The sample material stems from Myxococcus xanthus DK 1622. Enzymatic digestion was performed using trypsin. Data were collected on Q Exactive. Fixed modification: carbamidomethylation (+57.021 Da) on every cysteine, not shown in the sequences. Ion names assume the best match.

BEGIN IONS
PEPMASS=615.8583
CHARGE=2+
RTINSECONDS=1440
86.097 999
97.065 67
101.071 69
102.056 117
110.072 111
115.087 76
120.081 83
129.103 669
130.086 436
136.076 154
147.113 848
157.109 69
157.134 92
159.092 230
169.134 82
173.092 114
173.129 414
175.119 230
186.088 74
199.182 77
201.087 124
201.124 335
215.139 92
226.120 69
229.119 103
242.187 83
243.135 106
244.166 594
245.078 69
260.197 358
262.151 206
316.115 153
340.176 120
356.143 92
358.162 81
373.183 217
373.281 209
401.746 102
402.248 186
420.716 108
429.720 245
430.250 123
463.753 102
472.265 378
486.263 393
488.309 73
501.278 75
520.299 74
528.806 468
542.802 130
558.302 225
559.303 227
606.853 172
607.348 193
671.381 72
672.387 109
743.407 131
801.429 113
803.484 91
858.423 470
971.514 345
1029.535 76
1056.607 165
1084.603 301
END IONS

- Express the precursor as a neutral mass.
  1229.702 Da, obtained as 2 × (m/z − 1.00728).

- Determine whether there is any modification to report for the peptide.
  No.

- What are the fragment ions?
  86.097  immonium L/I
102.056  immonium E
129.103  y1-H2O
130.086  y1-NH3
147.113  y1
201.124  DL-CO internal
215.139  IE-CO internal
229.119  DL internal
242.187  y2-H2O
243.135  IE internal
245.078  ED internal
260.197  y2
358.162  IED internal
373.183  b3
373.281  y3
420.716  b7-H2O²⁺
429.720  b7²⁺
486.263  b8²⁺
488.309  y4
501.278  b4
528.806  y9-H2O²⁺
542.802  b9²⁺
606.853  parent-H2O²⁺
607.348  parent-NH3²⁺
743.407  b6
971.514  b8
1056.607  a9
1084.603  b9

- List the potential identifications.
  RTDKIEDLLK [0.99]

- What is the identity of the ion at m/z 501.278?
  At m/z 501.278: b4, corresponding to the first 4 residues (RTDK), charge 1+.

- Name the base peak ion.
  m/z 86.097 is due to immonium L/I, that is, the immonium ion of leucine or isoleucine.

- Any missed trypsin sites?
  Uncut after R1 and K4; total 2.

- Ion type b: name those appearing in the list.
  b3, b4, b6, b7, b8 and b9.